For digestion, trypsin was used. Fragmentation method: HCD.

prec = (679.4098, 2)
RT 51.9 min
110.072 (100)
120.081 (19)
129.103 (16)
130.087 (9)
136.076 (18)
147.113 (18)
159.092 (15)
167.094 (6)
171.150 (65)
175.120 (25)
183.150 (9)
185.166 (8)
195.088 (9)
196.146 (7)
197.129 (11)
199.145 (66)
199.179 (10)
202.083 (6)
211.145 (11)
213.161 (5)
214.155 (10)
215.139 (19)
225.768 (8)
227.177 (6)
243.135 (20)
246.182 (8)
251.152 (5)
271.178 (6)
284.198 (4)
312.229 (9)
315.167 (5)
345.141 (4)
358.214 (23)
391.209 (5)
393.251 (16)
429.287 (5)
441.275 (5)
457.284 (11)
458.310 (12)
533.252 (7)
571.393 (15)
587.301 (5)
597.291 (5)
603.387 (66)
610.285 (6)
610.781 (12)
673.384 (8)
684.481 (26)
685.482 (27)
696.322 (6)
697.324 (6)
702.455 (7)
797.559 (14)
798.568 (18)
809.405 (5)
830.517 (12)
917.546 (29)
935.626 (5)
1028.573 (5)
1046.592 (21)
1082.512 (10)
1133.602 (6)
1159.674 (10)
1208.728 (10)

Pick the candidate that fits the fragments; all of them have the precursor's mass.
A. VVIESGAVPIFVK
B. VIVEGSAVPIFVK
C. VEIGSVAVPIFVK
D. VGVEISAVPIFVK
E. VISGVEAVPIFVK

A: VVIESGAVPIFVK.

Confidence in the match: very high
Interpreted peaks: 147.113 y1 | 246.182 y2 | 393.251 y3 | 603.387 y5 | 702.455 y6 | 830.517 y8 | 917.546 y9 | 1046.592 y10 | 1159.674 y11 | 199.145 b2 | 312.229 b3 | 441.275 b4 | 129.103 y1-H2O | 130.087 y1-NH3 | 1028.573 y10-H2O | 171.150 a2 | 315.167 internal SGAV | 345.141 internal ESGA | 358.214 internal PIF | 457.284 internal VPIF | 120.081 imm(F)